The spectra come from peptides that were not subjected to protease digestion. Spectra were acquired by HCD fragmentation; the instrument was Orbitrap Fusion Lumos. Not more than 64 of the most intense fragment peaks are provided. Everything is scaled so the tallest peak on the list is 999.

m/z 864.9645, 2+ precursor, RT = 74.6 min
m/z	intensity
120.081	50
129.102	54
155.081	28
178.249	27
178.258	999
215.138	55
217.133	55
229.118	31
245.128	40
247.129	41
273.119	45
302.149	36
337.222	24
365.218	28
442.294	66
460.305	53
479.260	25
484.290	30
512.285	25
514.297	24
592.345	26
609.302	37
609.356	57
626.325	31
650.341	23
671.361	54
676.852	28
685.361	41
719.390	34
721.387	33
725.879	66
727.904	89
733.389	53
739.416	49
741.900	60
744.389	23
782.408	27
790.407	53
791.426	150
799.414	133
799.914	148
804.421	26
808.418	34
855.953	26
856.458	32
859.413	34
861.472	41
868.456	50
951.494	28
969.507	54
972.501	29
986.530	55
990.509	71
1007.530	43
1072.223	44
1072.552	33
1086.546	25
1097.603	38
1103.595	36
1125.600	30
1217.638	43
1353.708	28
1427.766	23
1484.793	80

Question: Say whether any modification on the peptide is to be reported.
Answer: No modification to report.

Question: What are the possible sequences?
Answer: FPGPLNIETKSNALDI
ID confidence: 0.99
Other contenders: none

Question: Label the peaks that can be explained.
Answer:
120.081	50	imm F
129.102	54	n/a
155.081	28	n/a
178.249	27	n/a
178.258	999	n/a
215.138	55	n/a
217.133	55	a2
229.118	31	y2-H2O
245.128	40	b2
247.129	41	y2
273.119	45	internal-SNA
302.149	36	b3
337.222	24	n/a
365.218	28	internal-PGPL
442.294	66	n/a
460.305	53	n/a
479.260	25	internal-PGPLN
484.290	30	a5
512.285	25	b5
514.297	24	n/a
592.345	26	internal-PGPLNI
609.302	37	b6-NH3
609.356	57	n/a
626.325	31	b6
650.341	23	n/a
671.361	54	n/a
676.852	28	b13-NH3 2+
685.361	41	b13 2+
719.390	34	n/a
721.387	33	n/a
725.879	66	n/a
727.904	89	n/a
733.389	53	b14-NH3 2+
739.416	49	b7
741.900	60	b14 2+
744.389	23	n/a
782.408	27	n/a
790.407	53	b15-H2O 2+
791.426	150	y15 2+
799.414	133	b15 2+
799.914	148	b15 2+ isotope
804.421	26	n/a
808.418	34	n/a
855.953	26	p-H2O 2+
856.458	32	p-NH3 2+
859.413	34	n/a
861.472	41	y8
868.456	50	b8
951.494	28	b9-H2O
969.507	54	b9
972.501	29	y9-H2O
986.530	55	n/a
990.509	71	y9
1007.530	43	n/a
1072.223	44	n/a
1072.552	33	n/a
1086.546	25	n/a
1097.603	38	b10
1103.595	36	y10
1125.600	30	n/a
1217.638	43	y11
1353.708	28	n/a
1427.766	23	y13
1484.793	80	y14

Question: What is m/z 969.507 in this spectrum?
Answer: The ion b9 gives the peak at m/z 969.507; it corresponds to the first 9 residues (FPGPLNIET), charge 1+.

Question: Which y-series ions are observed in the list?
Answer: y2, y8, y9, y10, y11, y13, y14 and y15.

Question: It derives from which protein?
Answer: Complement C1s subcomponent (C1S, P09871), residues 255 to 270.